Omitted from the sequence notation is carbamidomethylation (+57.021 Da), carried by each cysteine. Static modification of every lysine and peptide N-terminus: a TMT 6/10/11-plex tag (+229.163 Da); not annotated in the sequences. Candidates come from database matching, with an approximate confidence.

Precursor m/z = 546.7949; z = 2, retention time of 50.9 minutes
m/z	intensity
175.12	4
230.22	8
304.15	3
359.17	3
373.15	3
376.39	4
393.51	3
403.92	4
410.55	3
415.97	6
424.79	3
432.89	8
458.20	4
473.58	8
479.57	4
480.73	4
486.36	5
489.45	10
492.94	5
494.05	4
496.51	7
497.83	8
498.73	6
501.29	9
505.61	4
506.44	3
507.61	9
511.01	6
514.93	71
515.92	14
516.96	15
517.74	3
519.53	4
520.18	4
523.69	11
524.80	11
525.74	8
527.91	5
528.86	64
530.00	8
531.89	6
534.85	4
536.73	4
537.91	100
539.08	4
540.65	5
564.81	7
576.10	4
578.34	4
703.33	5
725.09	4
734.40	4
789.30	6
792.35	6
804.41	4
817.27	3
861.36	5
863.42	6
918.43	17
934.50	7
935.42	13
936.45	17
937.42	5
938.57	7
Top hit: ASESLSGGR (prob. 0.80) or something unlisted (prob. 0.20)
Precursor neutral mass: 1091.575 Da
Identified fragments:
| m/z | ion |
|---|---|
| 537.91 | parent-H2O++ |
| 918.43 | b8 |
| 516.96 | b3 |
| 489.45 | a3 or y5 |
| 792.35 | y8 |
| 861.36 | b7 |
| 804.41 | b6 |
| 175.12 | y1 |
| 359.17 | y4-NH3 |

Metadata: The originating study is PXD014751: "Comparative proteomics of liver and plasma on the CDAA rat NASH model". Taxon: Rattus norvegicus. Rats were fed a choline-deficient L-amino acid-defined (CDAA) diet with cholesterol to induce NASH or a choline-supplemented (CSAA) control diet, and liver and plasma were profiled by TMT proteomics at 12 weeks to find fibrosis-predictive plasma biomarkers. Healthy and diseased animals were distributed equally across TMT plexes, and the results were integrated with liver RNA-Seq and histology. The peptides come from proteins digested with trypsin. The spectra come from Orbitrap Fusion Lumos, and fragmentation was by CID. Expect fragment mass errors of up to 0.5 m/z.